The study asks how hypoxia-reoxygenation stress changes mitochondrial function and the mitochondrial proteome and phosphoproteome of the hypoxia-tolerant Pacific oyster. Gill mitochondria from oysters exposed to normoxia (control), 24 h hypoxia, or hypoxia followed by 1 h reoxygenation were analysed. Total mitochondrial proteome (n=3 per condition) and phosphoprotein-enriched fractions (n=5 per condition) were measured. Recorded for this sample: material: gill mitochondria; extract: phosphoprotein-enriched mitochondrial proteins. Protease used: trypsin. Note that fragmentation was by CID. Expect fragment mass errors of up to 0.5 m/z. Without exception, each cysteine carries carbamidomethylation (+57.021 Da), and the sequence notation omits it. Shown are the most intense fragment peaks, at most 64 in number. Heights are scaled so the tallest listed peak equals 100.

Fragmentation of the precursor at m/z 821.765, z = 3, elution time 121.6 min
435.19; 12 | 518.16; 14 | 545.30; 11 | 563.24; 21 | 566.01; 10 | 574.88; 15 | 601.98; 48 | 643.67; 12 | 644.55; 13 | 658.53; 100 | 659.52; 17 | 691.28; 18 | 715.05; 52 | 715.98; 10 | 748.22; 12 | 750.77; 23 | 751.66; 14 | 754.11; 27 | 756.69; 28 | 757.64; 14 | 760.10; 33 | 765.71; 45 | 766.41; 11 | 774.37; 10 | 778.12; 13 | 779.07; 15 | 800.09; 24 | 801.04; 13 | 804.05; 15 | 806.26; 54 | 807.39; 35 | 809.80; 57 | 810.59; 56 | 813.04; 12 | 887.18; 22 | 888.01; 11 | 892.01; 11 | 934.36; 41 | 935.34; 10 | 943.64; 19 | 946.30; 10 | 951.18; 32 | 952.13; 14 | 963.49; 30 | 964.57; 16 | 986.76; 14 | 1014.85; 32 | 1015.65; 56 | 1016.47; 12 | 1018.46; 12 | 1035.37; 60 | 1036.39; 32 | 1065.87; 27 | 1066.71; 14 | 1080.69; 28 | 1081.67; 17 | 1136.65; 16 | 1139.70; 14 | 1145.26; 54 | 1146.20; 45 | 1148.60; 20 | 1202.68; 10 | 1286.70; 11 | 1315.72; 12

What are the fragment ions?
y3 at 435.19; y8++ at 518.16; y4-H2O at 545.30; y4 at 563.24; y9++ at 574.88; b12++ at 601.98; b13++ at 658.53; y5 at 691.28; b14++ at 715.05; y13++ at 750.77; b15++ at 765.71; y6 at 806.26; b17++ at 887.18; y7 at 934.36; y7 isotope at 935.34; b18++ at 951.18; b9 at 963.49; b9 isotope at 964.57; b19++ at 1014.85; y8-NH3 at 1018.46; y8 at 1035.37; y8 isotope at 1036.39; b20++ at 1080.69; b21++ at 1145.26; y9 at 1148.60; b12 at 1202.68; b13 at 1315.72

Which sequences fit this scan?
QLMGIHGLIPAAIITQDQQMER
Posterior probability: 0.99

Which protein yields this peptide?
Malic enzyme (A0A8W8JA78), residues 78 to 99 (shared; other genes: 1).

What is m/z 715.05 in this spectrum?
m/z 715.05 is b14++: the first 14 residues (QLMGIHGLIPAAII), charge 2+.

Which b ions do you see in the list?
b9, b12, b13, b14, b15, b17, b18, b19, b20 and b21.